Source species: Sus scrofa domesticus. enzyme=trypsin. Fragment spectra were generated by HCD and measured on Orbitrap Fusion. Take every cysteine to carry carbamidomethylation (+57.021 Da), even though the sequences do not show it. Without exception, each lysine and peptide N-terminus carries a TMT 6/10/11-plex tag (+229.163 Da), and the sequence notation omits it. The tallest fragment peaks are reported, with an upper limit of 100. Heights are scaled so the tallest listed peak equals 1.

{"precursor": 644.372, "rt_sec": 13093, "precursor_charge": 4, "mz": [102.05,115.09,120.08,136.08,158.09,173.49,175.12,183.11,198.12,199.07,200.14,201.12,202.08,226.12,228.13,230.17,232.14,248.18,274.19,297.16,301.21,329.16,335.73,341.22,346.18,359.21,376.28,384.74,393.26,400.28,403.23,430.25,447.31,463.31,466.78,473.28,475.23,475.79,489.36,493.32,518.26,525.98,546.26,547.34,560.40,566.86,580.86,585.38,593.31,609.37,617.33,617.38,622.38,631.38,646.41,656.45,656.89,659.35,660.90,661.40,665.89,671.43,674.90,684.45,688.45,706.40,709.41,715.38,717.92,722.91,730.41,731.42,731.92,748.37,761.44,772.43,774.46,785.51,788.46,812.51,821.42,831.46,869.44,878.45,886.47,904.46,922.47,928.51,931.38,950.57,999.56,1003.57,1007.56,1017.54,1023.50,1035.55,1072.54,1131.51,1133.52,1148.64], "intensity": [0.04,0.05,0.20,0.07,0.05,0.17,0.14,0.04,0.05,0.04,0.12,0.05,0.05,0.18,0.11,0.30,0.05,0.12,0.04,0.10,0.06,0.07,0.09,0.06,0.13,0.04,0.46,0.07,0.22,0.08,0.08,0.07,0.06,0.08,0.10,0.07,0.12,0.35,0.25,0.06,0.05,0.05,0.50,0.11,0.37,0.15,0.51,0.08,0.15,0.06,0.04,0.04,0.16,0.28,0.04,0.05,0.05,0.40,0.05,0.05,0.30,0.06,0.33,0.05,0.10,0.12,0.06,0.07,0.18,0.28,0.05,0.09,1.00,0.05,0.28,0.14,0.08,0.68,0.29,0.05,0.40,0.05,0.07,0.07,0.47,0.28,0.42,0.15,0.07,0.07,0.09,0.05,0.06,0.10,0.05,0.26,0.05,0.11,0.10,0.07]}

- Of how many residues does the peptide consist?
  19 amino acid residues.

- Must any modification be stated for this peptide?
  The answer is no.

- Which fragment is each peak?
  y1+ = 175.12; y2+ = 232.14; y3+ = 346.18; y4+ = 475.23; y5+ = 546.26; y6+ = 659.35; y7+ = 772.43; y8+ = 886.47; y9+ = 999.56; b1+ = 359.21; b4+ = 950.57; b4++ = 475.79; b6++ = 580.86; b7++ = 631.38; b8++ = 674.90; b9++ = 731.92; b10++ = 788.46; y1-NH3+ = 158.09; y3-NH3+ = 329.16; y8-NH3+ = 869.44; b4-H2O++ = 466.78; b7-H2O++ = 622.38; b8-H2O++ = 665.89; b9-H2O++ = 722.91; int. NL-CO = 200.14; int. SN = 202.08; int. NL = 228.13; int. NLI = 341.22; E immonium = 102.05; F immonium = 120.08; whole tag = 230.17

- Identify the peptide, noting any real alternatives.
  EKFSPLTSNLINLLAENGR (confidence 0.99)
Likely interfering peptide: AEYLDTLIPQALK [z=3] - y1+ = 376.28; b2+ = 430.25; y2+ = 489.36; y3+ = 560.40; b3+ = 593.31; y4+ = 688.45; b4+ = 706.40; y5+ = 785.51; b5+ = 821.42; b6+ = 922.47; b7+ = 1035.55; b8+ = 1148.64